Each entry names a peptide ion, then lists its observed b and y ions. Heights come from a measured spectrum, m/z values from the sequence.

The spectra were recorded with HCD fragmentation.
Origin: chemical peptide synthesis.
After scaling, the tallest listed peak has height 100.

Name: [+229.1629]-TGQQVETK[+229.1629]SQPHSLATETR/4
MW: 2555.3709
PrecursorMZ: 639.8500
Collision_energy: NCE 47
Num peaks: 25
175.119 49 y(1)
276.167 98 y(2)
331.218 27 b(1)
388.239 53 b(2)
405.209 6 y(3)
457.738 7 y(8)^2+
506.257 17 y(4)
516.298 100 b(3)
577.294 34 y(5)
593.997 2 b(12)^3+
623.007 3 b(13)^3+
644.357 91 b(4)
665.890 23 b(8)^2+
690.378 30 y(6)
709.406 20 b(9)^2+
743.425 19 b(5)
773.435 22 b(10)^2+
777.410 61 y(7)
872.468 12 b(6)
907.484 2 y(14)^2+
914.469 12 y(8)
973.515 5 b(7)
990.549 5 b(14)^2+
1011.522 16 y(9)
1226.612 2 y(11)

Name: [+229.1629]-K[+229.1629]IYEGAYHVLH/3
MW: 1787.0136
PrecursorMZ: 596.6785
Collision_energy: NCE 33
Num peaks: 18
156.077 96 y(1)
269.161 29 y(2)
294.218 3 b(1)^2+
350.760 2 b(2)^2+
368.229 4 y(3)
432.291 2 b(3)^2+
496.813 6 b(4)^2+
525.323 7 b(5)^2+
560.842 47 b(6)^2+
587.428 2 b(1)
642.374 100 b(7)^2+
700.512 1 b(2)
710.903 55 b(8)^2+
760.437 13 b(9)^2+
816.979 6 b(10)^2+
992.618 2 b(4)
1120.677 7 b(6)
1283.740 14 b(7)

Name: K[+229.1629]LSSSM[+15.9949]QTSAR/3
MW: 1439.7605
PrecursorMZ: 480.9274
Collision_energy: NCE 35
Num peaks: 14
175.119 52 y(1)
246.156 11 y(2)
279.694 6 b(3)^2+
333.188 34 y(3)
355.169 12 y(6)^2+
398.685 10 y(7)^2+
434.236 54 y(4)
471.349 100 b(2)
558.381 38 b(3)
562.294 70 y(5)
645.413 19 b(4)
709.330 23 y(6)
796.362 10 y(7)
883.394 7 y(8)

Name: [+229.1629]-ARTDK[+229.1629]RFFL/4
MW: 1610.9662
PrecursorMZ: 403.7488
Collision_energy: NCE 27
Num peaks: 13
132.102 36 y(1)
229.158 30 b(2)^2+
279.170 11 y(2)
279.682 7 b(3)^2+
301.207 20 b(1)
337.195 96 b(4)^2+
344.219 14 b(5)^3+
396.252 27 b(6)^3+
445.275 5 b(7)^3+
470.303 100 y(5)^2+
494.298 11 b(8)^3+
527.816 27 y(6)^2+
578.340 20 y(7)^2+

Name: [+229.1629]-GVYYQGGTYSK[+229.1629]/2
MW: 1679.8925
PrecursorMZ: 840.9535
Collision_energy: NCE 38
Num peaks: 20
287.192 48 b(1)
376.276 29 y(1)
386.260 66 b(2)
463.308 25 y(2)
549.323 44 b(3)
626.371 12 y(3)
712.387 19 b(4)
727.419 5 y(4)
784.440 8 y(5)
840.445 23 b(5)
841.462 100 y(6)
897.467 5 b(6)
954.488 5 b(7)
969.520 11 y(7)
1055.536 5 b(8)
1132.584 10 y(8)
1218.599 3 b(9)
1295.647 7 y(9)
1305.631 2 b(10)
1394.715 1 y(10)

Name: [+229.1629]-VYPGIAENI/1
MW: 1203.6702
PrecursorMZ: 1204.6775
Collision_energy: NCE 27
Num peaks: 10
329.239 36 b(1)
492.302 100 b(2)
589.355 5 b(3)
646.376 14 b(4)
713.383 91 y(7)
759.460 60 b(5)
830.497 31 b(6)
876.446 57 y(8)
959.540 39 b(7)
1073.583 24 b(8)

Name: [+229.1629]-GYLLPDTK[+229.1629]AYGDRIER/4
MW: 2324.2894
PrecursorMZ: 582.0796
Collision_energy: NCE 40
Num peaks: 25
175.119 73 y(1)
287.177 31 y(4)^2+
304.162 6 y(2)
373.201 1 y(6)^2+
417.246 17 y(3)
450.255 99 b(2)
454.733 3 y(7)^2+
479.939 45 y(10)^3+
490.251 3 y(8)^2+
550.632 18 y(12)^3+
563.339 100 b(3)
573.347 11 y(4)
588.326 5 y(13)^3+
626.021 2 y(14)^3+
673.908 4 b(8)^2+
676.423 35 b(4)
680.376 3 y(15)^3+
717.733 6 b(15)^3+
719.404 10 y(10)^2+
745.395 3 y(6)
776.918 3 y(11)^2+
825.444 14 y(12)^2+
876.982 3 b(12)^2+
881.986 3 y(13)^2+
888.503 11 b(6)

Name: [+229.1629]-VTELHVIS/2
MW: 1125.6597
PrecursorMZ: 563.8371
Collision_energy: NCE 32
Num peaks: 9
110.071 19 H immonium
219.134 1 y(2)
405.240 100 b(5)^2+
454.774 29 b(6)^2+
511.316 5 b(7)^2+
559.329 9 b(3)
672.413 44 b(4)
809.472 8 b(5)
908.540 1 b(6)

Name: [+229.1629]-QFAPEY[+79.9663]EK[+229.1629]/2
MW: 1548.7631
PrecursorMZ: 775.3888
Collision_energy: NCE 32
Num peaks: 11
358.229 66 b(1)
376.276 30 y(1)
487.725 7 y(5)^2+
505.297 64 b(2)
576.334 100 b(3)
748.348 12 y(3)
802.430 10 b(5)
974.443 100 y(5)
1045.480 32 y(6)
1174.502 9 b(7)
1192.549 31 y(7)

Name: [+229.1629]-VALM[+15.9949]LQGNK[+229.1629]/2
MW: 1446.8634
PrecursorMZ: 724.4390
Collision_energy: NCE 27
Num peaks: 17
329.239 100 b(1)
376.276 27 y(1)
400.276 54 b(2)
490.319 10 y(2)
513.360 38 b(3)
547.340 41 y(3)
560.323 2 y(8)^2+
660.395 21 b(4)
675.399 32 y(4)
773.479 13 b(5)
788.483 19 y(5)
901.538 10 b(6)
935.518 9 y(6)
958.559 2 b(7)
1048.602 8 y(7)
1072.602 4 b(8)
1119.639 21 y(8)

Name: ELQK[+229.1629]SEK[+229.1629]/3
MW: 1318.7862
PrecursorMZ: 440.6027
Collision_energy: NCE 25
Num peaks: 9
243.134 10 b(2)
296.679 4 y(3)^2+
364.729 6 b(4)^2+
371.193 4 b(3)
376.276 88 y(1)
475.308 100 y(4)^2+
505.318 36 y(2)
539.337 87 y(5)^2+
592.350 93 y(3)

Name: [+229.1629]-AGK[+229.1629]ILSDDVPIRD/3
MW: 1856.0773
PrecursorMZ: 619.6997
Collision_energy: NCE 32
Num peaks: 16
290.146 1 y(2)
301.207 2 b(1)
358.247 3 b(3)^2+
414.789 7 b(4)^2+
471.331 9 b(5)^2+
500.283 7 y(4)
514.847 3 b(6)^2+
572.361 27 b(7)^2+
599.351 42 y(5)
629.874 100 b(8)^2+
679.408 21 b(9)^2+
714.378 8 y(6)
778.946 2 y(12)^2+
784.477 2 b(11)^2+
916.437 2 y(8)
1029.521 1 y(9)